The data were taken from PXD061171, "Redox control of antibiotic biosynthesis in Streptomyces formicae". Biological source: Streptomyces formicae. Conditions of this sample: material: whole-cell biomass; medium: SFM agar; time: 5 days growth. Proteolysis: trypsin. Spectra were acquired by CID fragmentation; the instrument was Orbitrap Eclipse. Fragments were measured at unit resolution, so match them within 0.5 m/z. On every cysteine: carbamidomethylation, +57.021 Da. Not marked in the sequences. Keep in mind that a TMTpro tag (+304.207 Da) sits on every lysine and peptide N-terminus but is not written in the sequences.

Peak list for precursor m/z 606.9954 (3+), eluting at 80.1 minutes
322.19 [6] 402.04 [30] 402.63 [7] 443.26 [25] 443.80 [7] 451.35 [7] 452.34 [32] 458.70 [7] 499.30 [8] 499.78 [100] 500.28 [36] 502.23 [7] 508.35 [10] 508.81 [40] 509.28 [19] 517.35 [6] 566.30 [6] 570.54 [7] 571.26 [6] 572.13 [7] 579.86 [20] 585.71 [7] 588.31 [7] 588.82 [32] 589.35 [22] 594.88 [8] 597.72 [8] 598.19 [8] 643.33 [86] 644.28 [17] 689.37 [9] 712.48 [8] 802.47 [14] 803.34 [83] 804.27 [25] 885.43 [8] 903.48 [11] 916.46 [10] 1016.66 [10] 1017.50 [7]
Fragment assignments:
ion	m/z
y7	643.33
y7++	322.19
y8	803.34
y8++	402.63
y9	916.46
y9++	458.70
b4	689.37
b5	802.47
b6	903.48
b6++	452.34
b7	1016.66
b7++	508.81
b8++	588.82
b6-H2O	885.43
b7-H2O++	499.78
b8-H2O++	579.86
y7 13C	644.28
y8 13C	804.27
Call: DLVGLTLCPADAGGR - strong
Mods: only the fixed ones
Molecular formula: C71[13C]7H132N20[15N]2O25S
Theoretical neutral mass: 1817.9630 Da
Precursor error: +0.7 ppm
Bond coverage: 5 of 14
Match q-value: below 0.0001
Taxon: Streptomyces formicae
Observed mass: 1817.964 Da
Order not fixed by the main ion series: D1-G4, P9-R15